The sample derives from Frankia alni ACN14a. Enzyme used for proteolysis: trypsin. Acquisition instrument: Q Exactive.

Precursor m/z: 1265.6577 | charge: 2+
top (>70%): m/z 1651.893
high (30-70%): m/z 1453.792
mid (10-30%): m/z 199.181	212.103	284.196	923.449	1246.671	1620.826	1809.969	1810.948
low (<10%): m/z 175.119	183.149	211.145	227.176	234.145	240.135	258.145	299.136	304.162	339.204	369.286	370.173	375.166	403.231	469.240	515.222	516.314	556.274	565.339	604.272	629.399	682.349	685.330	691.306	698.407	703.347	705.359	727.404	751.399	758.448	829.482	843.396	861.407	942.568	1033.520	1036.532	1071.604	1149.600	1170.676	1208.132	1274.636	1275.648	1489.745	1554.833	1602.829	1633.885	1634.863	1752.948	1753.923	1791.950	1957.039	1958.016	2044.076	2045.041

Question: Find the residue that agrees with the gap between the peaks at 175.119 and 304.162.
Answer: The separation is 129.043, consistent with glutamate (E) at residue mass 129.043.

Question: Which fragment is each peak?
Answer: y15 1651.893, y13 1453.792, y17 1809.969, int LI-28 199.181, y18 1957.039, y16 1752.948, y1 175.119, y3 403.231, int LI 227.176, y10 1170.676, y13^2 727.404, b10-18 861.407, y7 829.482, y9 1071.604, y19 2044.076, y5 629.399, y15-18 1633.885, b7-18 556.274, b8-18 703.347, y4 516.314, y14 1554.833, y8 942.568, y17-18 1791.950, b3 258.145, y2 304.162, y6 758.448, b3-18 240.135, b6-18 469.240, y15-17 1634.863

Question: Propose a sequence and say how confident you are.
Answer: AVSAGTSFGTPTPGEVELAELIVER
Certainty: 0.99

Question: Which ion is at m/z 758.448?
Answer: The signal at m/z 758.448 corresponds to y6, namely the last 6 residues (ELIVER), charge 1+.

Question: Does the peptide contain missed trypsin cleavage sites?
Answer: No site was missed.

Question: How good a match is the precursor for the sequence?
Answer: The calculated m/z is 1265.6554, so the error is +1.8 ppm.